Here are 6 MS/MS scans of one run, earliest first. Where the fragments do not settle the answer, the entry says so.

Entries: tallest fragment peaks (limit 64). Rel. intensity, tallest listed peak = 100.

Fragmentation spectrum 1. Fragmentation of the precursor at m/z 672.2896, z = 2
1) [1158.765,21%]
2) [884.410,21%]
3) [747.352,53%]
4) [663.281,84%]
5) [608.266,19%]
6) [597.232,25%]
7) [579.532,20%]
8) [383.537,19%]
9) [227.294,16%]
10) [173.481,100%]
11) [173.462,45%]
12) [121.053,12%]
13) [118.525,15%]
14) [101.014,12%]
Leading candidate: ENTDHPTEGTDK - 60%; or none of these - 40%
Peak identities: y7 747.35 | y8 884.41 | b5 597.23 | precursor-18(2+) 663.28

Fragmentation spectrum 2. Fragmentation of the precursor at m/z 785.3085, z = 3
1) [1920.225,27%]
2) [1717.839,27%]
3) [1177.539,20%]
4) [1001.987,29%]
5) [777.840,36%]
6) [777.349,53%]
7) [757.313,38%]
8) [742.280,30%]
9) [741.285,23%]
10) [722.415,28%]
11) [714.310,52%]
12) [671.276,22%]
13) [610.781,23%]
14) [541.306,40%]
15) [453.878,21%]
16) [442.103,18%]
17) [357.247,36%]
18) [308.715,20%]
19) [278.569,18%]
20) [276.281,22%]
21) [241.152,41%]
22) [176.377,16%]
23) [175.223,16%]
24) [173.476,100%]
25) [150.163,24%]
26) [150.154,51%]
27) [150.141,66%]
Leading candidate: no peptide assigned

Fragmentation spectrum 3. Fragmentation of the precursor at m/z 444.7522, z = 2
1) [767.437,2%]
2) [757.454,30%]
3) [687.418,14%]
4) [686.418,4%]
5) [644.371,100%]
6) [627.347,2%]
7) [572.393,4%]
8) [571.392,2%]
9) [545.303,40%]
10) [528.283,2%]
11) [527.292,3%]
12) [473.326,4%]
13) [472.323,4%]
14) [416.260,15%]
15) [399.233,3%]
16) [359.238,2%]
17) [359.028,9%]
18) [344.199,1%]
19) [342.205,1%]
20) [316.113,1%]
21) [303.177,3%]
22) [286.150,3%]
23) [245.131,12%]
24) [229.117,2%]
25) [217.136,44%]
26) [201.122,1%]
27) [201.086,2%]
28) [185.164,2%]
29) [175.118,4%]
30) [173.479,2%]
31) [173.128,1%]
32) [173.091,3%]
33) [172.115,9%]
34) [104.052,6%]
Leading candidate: MIPSVSVR - 55%; or none of these - 45%
Peak identities: y1 175.12 | y6 644.37 | y7 757.45 | b2 245.13 | b5 528.28 | y6-17 627.35 | a2 217.14 | imm M 104.05
Likely co-fragmented peptide: AEDVLAIR, charge 2, m/z 443.75; its peaks: b2 201.09 | b3 316.11 | y3 359.24 | y4 472.32 | y5 571.39 | y6 686.42

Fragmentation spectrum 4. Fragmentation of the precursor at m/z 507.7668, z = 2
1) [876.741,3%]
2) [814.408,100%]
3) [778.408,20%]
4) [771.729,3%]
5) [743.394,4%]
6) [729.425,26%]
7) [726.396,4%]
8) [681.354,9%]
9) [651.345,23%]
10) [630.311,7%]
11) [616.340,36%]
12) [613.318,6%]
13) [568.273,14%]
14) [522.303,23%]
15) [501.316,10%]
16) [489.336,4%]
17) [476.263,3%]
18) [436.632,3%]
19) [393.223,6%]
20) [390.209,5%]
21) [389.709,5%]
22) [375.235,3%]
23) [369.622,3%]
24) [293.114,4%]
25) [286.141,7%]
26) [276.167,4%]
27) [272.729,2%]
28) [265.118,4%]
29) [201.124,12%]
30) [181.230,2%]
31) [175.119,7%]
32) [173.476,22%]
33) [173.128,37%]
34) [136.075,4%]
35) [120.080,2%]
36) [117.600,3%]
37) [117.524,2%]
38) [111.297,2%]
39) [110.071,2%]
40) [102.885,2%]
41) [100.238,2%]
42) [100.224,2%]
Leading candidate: TVYEFTVR - 90%
Theoretical neutral mass: 1013.5182 Da; Explained intensity: 50%; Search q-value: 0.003; Species: Schizosaccharomyces japonicus
Peak identities: y1 175.12 | y3 375.24 | y4 522.30 | y5 651.35 | y6 814.41 | b2 201.12 | a2 173.13 | int YE-28 265.12 | int YE 293.11 | imm F 120.08 | imm Y 136.08

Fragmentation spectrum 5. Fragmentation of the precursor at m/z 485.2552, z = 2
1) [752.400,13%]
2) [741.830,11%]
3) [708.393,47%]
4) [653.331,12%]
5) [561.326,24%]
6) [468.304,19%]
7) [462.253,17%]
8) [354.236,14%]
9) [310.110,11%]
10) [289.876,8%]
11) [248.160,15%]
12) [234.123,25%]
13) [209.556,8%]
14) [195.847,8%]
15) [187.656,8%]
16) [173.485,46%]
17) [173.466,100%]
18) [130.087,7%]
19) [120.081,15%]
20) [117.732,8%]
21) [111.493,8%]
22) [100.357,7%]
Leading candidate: NFFVVDTK - 90%
Theoretical neutral mass: 968.4967 Da; Explained intensity: 35%; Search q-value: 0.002; Species: Schizosaccharomyces japonicus
Peak identities: y2 248.16 | y4 462.25 | y5 561.33 | y6 708.39 | y1-17 130.09 | a2 234.12 | imm F 120.08

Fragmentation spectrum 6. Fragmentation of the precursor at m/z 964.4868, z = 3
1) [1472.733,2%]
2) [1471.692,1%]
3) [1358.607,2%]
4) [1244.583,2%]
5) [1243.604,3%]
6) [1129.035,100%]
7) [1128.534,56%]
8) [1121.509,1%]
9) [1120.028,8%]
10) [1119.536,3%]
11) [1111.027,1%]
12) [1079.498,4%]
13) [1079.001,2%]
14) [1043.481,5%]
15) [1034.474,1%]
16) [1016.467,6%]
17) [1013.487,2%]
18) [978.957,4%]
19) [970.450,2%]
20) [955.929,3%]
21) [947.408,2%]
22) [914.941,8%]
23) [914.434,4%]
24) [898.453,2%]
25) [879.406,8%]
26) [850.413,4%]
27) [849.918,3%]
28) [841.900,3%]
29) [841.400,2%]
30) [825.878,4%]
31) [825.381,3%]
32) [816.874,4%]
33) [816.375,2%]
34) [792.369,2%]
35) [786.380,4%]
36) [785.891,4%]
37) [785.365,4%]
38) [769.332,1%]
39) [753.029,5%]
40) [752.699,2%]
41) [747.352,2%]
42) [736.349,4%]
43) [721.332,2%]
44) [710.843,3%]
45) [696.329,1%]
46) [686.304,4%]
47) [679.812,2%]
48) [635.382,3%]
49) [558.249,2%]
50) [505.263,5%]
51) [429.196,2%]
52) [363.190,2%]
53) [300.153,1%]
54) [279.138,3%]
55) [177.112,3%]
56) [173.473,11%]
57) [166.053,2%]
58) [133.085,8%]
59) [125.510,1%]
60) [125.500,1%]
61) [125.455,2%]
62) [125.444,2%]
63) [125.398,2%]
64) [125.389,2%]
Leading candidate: no peptide assigned

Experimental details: Source organism: Schizosaccharomyces japonicus. Cells lysed in RIPA buffer; biotinylated proteins captured on streptavidin beads, trypsin-digested, desalted on SOLAµ plates; label-free nanoLC-MS/MS (Easy-nLC 1200, 60-min C18 gradient) on Orbitrap Fusion; MaxQuant search. The sample: material: vegetative cells; genotype: Pab2-TurboID fusion; treatment: bait: Pab2-TurboID proximity labeling; extract: streptavidin enrichment of biotinylated proteins. Peptides were produced with trypsin as the protease. The measurements used Orbitrap Fusion as the mass spectrometer and HCD for fragmentation.